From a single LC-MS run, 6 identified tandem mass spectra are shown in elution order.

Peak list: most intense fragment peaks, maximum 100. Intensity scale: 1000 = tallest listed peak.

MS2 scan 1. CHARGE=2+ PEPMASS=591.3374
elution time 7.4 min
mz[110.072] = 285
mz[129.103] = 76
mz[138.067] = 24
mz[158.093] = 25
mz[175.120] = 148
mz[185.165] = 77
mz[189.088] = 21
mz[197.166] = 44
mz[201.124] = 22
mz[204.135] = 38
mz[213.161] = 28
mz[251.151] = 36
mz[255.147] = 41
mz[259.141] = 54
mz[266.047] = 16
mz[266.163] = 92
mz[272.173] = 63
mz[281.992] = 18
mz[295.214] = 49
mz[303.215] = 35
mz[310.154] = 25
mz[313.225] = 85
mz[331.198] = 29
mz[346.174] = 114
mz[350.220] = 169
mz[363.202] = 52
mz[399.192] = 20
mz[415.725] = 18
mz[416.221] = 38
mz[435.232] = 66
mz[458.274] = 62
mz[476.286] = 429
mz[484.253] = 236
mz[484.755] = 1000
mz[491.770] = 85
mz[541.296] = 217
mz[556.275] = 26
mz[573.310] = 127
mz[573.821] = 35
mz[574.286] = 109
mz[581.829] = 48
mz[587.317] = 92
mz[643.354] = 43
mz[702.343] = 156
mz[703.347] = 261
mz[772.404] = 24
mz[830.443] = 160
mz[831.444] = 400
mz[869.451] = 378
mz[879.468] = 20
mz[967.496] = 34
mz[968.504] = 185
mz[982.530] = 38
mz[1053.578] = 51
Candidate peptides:
  VLHKDESVPR picked at isotope +2 [very strong]
Peaks accounted for:
* 175.120 = y1
* 272.173 = y2
* 458.274 = y4
* 587.317 = y5
* 702.343 = y6
* 830.443 = y7
* 415.725 = y7^2
* 967.496 = y8
* 484.253 = y8^2
* 213.161 = b2
* 350.220 = b3
* 158.093 = y1-NH3
* 255.147 = y2-NH3
* 185.165 = a2
* 110.072 = immonium H
* 484.755 = y8^2 M+1
* 703.347 = y6 M+1
* 831.444 = y7 M+1
* 968.504 = y8 M+1

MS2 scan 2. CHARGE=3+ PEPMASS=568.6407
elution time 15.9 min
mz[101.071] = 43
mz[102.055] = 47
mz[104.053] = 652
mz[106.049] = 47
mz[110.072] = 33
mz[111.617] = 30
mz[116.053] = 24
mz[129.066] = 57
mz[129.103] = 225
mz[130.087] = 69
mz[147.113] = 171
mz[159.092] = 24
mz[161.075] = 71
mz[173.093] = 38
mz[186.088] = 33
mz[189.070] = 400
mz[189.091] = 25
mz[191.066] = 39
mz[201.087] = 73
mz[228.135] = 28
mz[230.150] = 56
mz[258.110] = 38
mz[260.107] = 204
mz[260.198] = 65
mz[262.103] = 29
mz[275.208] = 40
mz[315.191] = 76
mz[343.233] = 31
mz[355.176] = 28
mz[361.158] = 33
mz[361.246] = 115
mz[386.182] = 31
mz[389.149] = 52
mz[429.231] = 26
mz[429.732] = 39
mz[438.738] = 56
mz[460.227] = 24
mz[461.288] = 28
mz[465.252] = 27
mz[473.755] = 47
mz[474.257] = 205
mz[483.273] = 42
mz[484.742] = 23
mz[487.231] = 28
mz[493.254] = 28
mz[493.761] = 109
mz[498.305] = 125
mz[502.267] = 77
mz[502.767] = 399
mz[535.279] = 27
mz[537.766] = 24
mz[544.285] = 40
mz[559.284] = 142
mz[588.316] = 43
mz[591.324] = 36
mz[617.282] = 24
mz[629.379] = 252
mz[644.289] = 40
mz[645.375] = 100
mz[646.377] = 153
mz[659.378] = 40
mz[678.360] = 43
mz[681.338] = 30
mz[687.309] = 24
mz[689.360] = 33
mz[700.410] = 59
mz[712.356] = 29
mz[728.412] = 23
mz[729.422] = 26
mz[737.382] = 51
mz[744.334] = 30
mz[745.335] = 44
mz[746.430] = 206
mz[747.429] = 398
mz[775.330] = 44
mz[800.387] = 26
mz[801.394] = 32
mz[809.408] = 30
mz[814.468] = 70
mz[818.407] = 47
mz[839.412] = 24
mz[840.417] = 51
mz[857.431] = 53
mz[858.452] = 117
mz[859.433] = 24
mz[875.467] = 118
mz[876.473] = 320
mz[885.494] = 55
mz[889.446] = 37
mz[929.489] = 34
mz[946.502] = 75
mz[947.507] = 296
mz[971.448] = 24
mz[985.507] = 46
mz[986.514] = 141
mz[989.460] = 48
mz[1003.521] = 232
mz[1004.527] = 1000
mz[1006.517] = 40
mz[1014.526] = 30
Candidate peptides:
  TKINMTEANAPAWKK picked at isotope +1 [very strong]
Peaks accounted for:
* 147.113 = y1
* 275.208 = y2
* 461.288 = y3
* 629.379 = y5
* 315.191 = y5^2
* 700.410 = y6
* 814.468 = y7
* 885.494 = y8
* 1014.526 = y9
* 737.382 = y13^2
* 230.150 = b2
* 343.233 = b3
* 588.316 = b5
* 689.360 = b6
* 818.407 = b7
* 889.446 = b8
* 537.766 = b10^2
* 129.103 = y1-H2O
* 130.087 = y1-NH3
* 800.387 = b7-H2O
* 355.176 = internal PAW
* 483.273 = internal PAWK
* 102.055 = immonium E
* 104.053 = immonium M
* 159.092 = immonium W
* 801.394 = b7-H2O M+1

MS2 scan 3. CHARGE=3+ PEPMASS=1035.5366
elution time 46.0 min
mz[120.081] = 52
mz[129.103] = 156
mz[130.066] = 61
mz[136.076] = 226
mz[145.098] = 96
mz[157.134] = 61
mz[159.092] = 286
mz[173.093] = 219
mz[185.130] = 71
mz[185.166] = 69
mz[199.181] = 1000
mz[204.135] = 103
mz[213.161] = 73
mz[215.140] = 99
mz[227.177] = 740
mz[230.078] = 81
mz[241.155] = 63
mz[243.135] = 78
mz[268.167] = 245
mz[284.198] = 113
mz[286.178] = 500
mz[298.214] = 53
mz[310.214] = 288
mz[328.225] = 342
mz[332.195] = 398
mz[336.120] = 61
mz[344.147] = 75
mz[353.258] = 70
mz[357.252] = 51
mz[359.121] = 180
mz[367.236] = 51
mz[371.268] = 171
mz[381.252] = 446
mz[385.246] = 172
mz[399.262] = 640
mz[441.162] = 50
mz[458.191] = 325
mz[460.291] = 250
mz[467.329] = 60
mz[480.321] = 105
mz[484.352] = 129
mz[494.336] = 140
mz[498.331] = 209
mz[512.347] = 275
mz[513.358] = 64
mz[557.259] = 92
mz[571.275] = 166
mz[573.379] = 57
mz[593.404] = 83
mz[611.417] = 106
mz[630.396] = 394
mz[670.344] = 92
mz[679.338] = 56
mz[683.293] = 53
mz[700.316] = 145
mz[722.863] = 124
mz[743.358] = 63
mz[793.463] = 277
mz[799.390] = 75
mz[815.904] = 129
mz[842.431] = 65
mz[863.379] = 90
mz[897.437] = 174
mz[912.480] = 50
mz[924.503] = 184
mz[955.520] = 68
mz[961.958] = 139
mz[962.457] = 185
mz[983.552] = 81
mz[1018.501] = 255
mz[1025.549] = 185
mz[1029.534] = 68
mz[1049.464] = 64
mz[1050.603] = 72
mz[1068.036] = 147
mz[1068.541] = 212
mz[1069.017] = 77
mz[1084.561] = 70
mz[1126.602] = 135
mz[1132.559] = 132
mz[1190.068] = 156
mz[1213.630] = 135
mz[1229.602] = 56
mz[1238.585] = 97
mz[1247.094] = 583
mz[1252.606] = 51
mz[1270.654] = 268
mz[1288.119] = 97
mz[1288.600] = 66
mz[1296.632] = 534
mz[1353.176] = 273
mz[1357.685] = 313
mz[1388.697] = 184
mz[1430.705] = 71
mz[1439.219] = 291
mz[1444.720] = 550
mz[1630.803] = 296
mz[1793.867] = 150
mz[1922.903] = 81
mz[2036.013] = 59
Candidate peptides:
  ILTALVNDEVLEYWSSGSTTMYGLKGAGK picked at isotope +1 [very strong]
Peaks accounted for:
* 204.135 = y2
* 332.195 = y4
* 460.291 = y5
* 573.379 = y6
* 630.396 = y7
* 793.463 = y8
* 924.503 = y9
* 1025.549 = y10
* 1126.602 = y11
* 1213.630 = y12
* 1270.654 = y13
* 1357.685 = y14
* 1444.720 = y15
* 722.863 = y15^2
* 1630.803 = y16
* 815.904 = y16^2
* 1793.867 = y17
* 897.437 = y17^2
* 1922.903 = y18
* 961.958 = y18^2
* 1018.501 = y19^2
* 1068.036 = y20^2
* 1132.559 = y21^2
* 1190.068 = y22^2
* 1247.094 = y23^2
* 1296.632 = y24^2
* 1353.176 = y25^2
* 1388.697 = y26^2
* 1439.219 = y27^2
* 227.177 = b2
* 328.225 = b3
* 399.262 = b4
* 512.347 = b5
* 611.417 = b6
* 129.103 = y1-H2O
* 670.344 = y14-H2O^2
* 1238.585 = y23-NH3^2
* 1288.119 = y24-NH3^2
* 1430.705 = y27-NH3^2
* 310.214 = b3-H2O
* 381.252 = b4-H2O
* 494.336 = b5-H2O
* 593.404 = b6-H2O
* 199.181 = a2
* 371.268 = a4
* 484.352 = a5
* 1029.534 = precursor-NH3^3
* 145.098 = internal TA-CO
* 157.134 = internal AL-CO
* 173.093 = internal TA
* 185.130 = internal AL
* 185.166 = internal LV-CO
* 213.161 = internal LV
* 215.140 = internal LT
* 230.078 = internal ND
* 243.135 = internal LE
* 268.167 = internal LTA-H2O
* 284.198 = internal ALV
* 286.178 = internal LTA
* 344.147 = internal DEV
* 359.121 = internal NDE
* 385.246 = internal TALV
* 458.191 = internal VNDE
* 136.076 = immonium Y
* 159.092 = immonium W
* 962.457 = y18^2 M+1
* 1068.541 = y20^2 M+1

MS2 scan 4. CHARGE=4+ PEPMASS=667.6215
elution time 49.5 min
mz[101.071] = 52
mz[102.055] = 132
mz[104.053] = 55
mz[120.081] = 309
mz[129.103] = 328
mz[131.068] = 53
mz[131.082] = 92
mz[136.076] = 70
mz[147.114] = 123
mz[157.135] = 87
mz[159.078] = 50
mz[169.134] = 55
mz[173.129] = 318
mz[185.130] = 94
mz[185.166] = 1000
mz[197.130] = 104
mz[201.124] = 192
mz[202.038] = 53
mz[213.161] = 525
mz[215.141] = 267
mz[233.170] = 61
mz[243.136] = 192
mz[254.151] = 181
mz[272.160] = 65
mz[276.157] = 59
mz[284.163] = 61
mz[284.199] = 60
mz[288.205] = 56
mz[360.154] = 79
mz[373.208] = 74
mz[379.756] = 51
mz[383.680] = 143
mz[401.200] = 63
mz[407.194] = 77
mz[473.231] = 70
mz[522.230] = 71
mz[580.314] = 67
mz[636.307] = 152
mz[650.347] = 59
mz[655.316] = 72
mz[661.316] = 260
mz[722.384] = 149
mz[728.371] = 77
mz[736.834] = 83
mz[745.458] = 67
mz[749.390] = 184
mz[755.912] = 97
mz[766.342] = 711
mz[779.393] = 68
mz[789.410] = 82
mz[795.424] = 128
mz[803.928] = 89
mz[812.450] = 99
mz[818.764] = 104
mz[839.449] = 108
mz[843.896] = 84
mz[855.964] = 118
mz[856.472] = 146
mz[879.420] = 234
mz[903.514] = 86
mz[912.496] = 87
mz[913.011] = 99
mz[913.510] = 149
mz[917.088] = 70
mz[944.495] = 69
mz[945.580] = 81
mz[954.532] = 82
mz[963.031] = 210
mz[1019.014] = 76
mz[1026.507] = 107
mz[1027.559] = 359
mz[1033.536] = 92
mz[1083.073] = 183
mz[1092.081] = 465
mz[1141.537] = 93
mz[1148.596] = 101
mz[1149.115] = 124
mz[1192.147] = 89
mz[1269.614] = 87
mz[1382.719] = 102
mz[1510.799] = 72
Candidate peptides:
  VLASIEETLSIKIKDFLPFDMEK picked at isotope +1 [very strong]
Peaks accounted for:
* 147.114 = y1
* 276.157 = y2
* 407.194 = y3
* 522.230 = y4
* 766.342 = y6
* 383.680 = y6^2
* 879.420 = y7
* 1026.507 = y8
* 1141.537 = y9
* 1269.614 = y10
* 1382.719 = y11
* 1510.799 = y12
* 755.912 = y12^2
* 812.450 = y13^2
* 855.964 = y14^2
* 912.496 = y15^2
* 963.031 = y16^2
* 1027.559 = y17^2
* 1092.081 = y18^2
* 728.371 = y18^3
* 1148.596 = y19^2
* 1192.147 = y20^2
* 818.764 = y21^3
* 856.472 = y22^3
* 213.161 = b2
* 284.199 = b3
* 129.103 = y1-H2O
* 803.928 = y13-NH3^2
* 903.514 = y15-H2O^2
* 954.532 = y16-NH3^2
* 1019.014 = y17-NH3^2
* 1083.073 = y18-H2O^2
* 185.166 = a2
* 131.082 = internal AS-CO
* 157.135 = internal LA-CO
* 159.078 = internal AS
* 173.129 = internal SI-CO
* 185.130 = internal LA
* 197.130 = internal TL-H2O
* 201.124 = internal SI
* 215.141 = internal TL
* 243.136 = internal IE
* 254.151 = internal LAS-H2O
* 272.160 = internal LAS
* 360.154 = internal PFD
* 102.055 = immonium E
* 104.053 = immonium M
* 120.081 = immonium F

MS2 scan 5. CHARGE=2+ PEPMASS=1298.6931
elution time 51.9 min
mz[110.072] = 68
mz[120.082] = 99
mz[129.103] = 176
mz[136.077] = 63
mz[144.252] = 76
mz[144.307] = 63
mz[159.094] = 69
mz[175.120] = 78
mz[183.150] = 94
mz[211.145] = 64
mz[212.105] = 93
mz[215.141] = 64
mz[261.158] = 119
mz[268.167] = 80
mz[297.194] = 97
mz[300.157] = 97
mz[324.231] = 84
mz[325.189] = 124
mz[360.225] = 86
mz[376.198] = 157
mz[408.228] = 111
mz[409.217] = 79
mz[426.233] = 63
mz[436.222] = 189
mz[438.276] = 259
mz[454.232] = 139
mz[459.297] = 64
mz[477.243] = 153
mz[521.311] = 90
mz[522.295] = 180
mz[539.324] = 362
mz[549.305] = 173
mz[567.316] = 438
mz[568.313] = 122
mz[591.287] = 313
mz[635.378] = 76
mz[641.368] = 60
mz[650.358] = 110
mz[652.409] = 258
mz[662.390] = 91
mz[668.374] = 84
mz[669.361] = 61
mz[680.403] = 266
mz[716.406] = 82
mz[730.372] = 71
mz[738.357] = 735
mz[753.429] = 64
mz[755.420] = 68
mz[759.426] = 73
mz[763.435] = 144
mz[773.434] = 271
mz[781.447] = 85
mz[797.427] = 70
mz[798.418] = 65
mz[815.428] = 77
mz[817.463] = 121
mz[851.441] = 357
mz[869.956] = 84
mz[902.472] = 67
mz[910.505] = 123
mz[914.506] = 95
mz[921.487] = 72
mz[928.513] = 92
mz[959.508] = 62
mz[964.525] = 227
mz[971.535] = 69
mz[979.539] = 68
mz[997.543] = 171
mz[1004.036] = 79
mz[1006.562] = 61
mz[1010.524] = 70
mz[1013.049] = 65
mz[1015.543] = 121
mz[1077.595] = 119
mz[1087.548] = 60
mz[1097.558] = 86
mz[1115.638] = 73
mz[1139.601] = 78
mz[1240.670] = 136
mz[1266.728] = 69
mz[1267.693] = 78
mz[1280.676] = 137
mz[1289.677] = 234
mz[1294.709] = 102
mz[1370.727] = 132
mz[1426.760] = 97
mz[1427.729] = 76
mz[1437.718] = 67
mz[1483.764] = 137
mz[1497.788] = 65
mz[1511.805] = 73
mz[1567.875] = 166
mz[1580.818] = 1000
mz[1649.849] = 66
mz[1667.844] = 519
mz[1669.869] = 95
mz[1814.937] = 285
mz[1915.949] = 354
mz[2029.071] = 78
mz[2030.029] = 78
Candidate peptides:
  LEGGPLLTFSPGGEYLLIFNTGSGR picked at isotope +1 [very strong]
Peaks accounted for:
* 175.120 = y1
* 376.198 = y4
* 477.243 = y5
* 591.287 = y6
* 738.357 = y7
* 851.441 = y8
* 964.525 = y9
* 1077.595 = y10
* 1240.670 = y11
* 1426.760 = y13
* 1483.764 = y14
* 1580.818 = y15
* 1667.844 = y16
* 1814.937 = y17
* 1915.949 = y18
* 2029.071 = y19
* 300.157 = b3
* 454.232 = b5
* 567.316 = b6
* 680.403 = b7
* 781.447 = b8
* 928.513 = b9
* 1015.543 = b10
* 1649.849 = y16-H2O
* 1139.601 = y22-H2O^2
* 436.222 = b5-H2O
* 549.305 = b6-H2O
* 662.390 = b7-H2O
* 763.435 = b8-H2O
* 910.505 = b9-H2O
* 997.543 = b10-H2O
* 215.141 = a2
* 539.324 = a6
* 652.409 = a7
* 1289.677 = precursor-NH3^2
* 183.150 = internal PL-CO
* 211.145 = internal PL
* 212.105 = internal GGP
* 268.167 = internal GPL
* 324.231 = internal PLL
* 325.189 = internal GGPL
* 120.082 = immonium F
* 136.077 = immonium Y

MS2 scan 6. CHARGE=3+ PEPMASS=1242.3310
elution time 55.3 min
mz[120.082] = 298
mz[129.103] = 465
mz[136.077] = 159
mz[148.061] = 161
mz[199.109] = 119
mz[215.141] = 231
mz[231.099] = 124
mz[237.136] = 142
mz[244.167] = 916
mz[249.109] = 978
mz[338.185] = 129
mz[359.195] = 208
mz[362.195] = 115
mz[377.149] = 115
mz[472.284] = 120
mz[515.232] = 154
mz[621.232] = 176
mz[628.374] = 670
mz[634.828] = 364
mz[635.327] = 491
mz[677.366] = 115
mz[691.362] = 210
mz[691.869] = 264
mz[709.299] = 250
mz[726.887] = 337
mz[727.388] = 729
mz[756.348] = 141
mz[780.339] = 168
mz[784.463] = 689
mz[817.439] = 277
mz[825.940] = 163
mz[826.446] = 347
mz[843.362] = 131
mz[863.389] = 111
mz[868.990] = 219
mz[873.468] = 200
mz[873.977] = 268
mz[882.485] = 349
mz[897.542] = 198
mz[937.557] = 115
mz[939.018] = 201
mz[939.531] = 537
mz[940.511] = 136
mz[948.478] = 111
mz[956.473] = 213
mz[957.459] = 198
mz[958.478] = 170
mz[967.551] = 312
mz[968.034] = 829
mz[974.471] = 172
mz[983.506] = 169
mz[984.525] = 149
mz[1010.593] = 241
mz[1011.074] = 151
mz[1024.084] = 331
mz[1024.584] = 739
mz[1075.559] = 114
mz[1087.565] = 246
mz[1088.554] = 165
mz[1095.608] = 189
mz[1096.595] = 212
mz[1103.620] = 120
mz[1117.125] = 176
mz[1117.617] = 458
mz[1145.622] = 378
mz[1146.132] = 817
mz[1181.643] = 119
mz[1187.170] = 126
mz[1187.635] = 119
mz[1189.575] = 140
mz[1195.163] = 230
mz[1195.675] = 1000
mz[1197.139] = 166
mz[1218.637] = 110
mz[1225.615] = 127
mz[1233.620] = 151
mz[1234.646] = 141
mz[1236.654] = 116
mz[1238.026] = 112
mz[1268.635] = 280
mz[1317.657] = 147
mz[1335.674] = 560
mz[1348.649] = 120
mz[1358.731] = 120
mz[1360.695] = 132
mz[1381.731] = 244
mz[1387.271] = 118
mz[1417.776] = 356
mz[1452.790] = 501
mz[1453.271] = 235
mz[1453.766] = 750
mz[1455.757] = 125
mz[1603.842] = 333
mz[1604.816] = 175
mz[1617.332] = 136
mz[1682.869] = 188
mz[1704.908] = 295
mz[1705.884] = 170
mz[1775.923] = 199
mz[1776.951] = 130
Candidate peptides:
  VHTFREGGVLGDIAPTILGLWGVPASAGMTGTSLITE picked at isotope +1 [strong]
Peaks accounted for:
* 148.061 = y1
* 249.109 = y2
* 362.195 = y3
* 1335.674 = y14
* 237.136 = b2
* 338.185 = b3
* 983.506 = b9
* 1096.595 = b10
* 1268.635 = b12
* 634.828 = b12^2
* 1381.731 = b13
* 691.362 = b13^2
* 1452.790 = b14
* 726.887 = b14^2
* 825.940 = b16^2
* 882.485 = b17^2
* 939.018 = b18^2
* 1024.084 = b20^2
* 1117.125 = b21^2
* 1145.622 = b22^2
* 1195.163 = b23^2
* 231.099 = y2-H2O
* 1317.657 = y14-H2O
* 873.468 = b17-H2O^2
* 873.977 = b17-NH3^2
* 359.195 = internal GTSL
* 515.232 = internal PASAGM
* 120.082 = immonium F
* 635.327 = b12^2 M+1
* 691.869 = b13^2 M+1
* 727.388 = b14^2 M+1
* 826.446 = b16^2 M+1
* 1024.584 = b20^2 M+1
* 1146.132 = b22^2 M+1
* 1195.675 = b23^2 M+1

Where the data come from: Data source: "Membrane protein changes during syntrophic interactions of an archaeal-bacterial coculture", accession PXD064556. The study covers Nitratidesulfovibrio vulgaris str. Hildenborough and Methanococcus maripaludis S2. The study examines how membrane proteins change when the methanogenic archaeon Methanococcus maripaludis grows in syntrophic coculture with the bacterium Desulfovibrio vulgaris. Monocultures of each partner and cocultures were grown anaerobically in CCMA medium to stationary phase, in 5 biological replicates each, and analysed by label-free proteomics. Sample conditions: material: whole cells; medium: CCMA medium, anaerobic, 37 °C; time: stationary phase. Proteolysis: trypsin. Fragmentation by HCD; spectra measured on Orbitrap Exploris 480.